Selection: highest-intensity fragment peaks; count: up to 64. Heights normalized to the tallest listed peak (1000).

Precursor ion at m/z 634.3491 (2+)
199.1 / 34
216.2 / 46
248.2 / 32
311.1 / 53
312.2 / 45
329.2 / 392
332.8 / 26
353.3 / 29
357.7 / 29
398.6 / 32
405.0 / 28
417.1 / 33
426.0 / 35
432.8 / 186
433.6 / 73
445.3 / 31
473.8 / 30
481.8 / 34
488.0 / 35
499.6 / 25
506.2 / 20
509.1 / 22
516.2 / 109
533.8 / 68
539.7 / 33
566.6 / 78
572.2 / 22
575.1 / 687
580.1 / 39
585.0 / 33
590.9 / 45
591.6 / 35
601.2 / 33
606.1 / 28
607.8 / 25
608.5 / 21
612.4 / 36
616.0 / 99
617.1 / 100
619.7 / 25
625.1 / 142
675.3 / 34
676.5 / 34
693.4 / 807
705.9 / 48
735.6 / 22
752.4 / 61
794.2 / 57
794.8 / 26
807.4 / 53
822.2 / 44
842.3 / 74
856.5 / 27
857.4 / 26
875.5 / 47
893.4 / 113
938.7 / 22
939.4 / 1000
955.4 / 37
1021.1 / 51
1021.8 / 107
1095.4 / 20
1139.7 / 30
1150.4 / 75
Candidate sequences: {"QSLPPGLTVQEV": 0.99}
Elemental formula: C56H94N14O19 | Share of listed intensity explained: 65% | Bond coverage: 9 of 11 | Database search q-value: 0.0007 | Residues whose order the peaks leave open: S2-L3, P5-G6
Assigned peaks:
199.1 / 34 (b2-NH3)
216.2 / 46 (unassigned)
248.2 / 32 (unassigned)
311.1 / 53 (b3-H2O)
312.2 / 45 (unassigned)
329.2 / 392 (b3)
332.8 / 26 (unassigned)
353.3 / 29 (unassigned)
357.7 / 29 (unassigned)
398.6 / 32 (unassigned)
405.0 / 28 (unassigned)
417.1 / 33 (unassigned)
426.0 / 35 (b4)
432.8 / 186 (unassigned)
433.6 / 73 (unassigned)
445.3 / 31 (unassigned)
473.8 / 30 (unassigned)
481.8 / 34 (unassigned)
488.0 / 35 (unassigned)
499.6 / 25 (unassigned)
506.2 / 20 (b5-NH3)
509.1 / 22 (unassigned)
516.2 / 109 (unassigned)
533.8 / 68 (unassigned)
539.7 / 33 (unassigned)
566.6 / 78 (unassigned)
572.2 / 22 (unassigned)
575.1 / 687 (y5)
580.1 / 39 (b6)
585.0 / 33 (unassigned)
590.9 / 45 (unassigned)
591.6 / 35 (unassigned)
601.2 / 33 (unassigned)
606.1 / 28 (unassigned)
607.8 / 25 (unassigned)
608.5 / 21 (unassigned)
612.4 / 36 (unassigned)
616.0 / 99 (unassigned)
617.1 / 100 (unassigned)
619.7 / 25 (unassigned)
625.1 / 142 (precursor-H2O 2+)
675.3 / 34 (b7-H2O)
676.5 / 34 (unassigned)
693.4 / 807 (b7)
705.9 / 48 (unassigned)
735.6 / 22 (unassigned)
752.4 / 61 (unassigned)
794.2 / 57 (b8)
794.8 / 26 (unassigned)
807.4 / 53 (unassigned)
822.2 / 44 (unassigned)
842.3 / 74 (y8)
856.5 / 27 (unassigned)
857.4 / 26 (unassigned)
875.5 / 47 (b9-H2O)
893.4 / 113 (b9)
938.7 / 22 (unassigned)
939.4 / 1000 (y9)
955.4 / 37 (unassigned)
1021.1 / 51 (unassigned)
1021.8 / 107 (b10)
1095.4 / 20 (unassigned)
1139.7 / 30 (y11)
1150.4 / 75 (b11)

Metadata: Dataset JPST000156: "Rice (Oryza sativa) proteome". The analysed material came from Oryza sativa. Protein cleavage by trypsin. The mass spectrometer used was LTQ Orbitrap, with CID as the fragmentation method. Fragment m/z values are accurate only to about 0.5.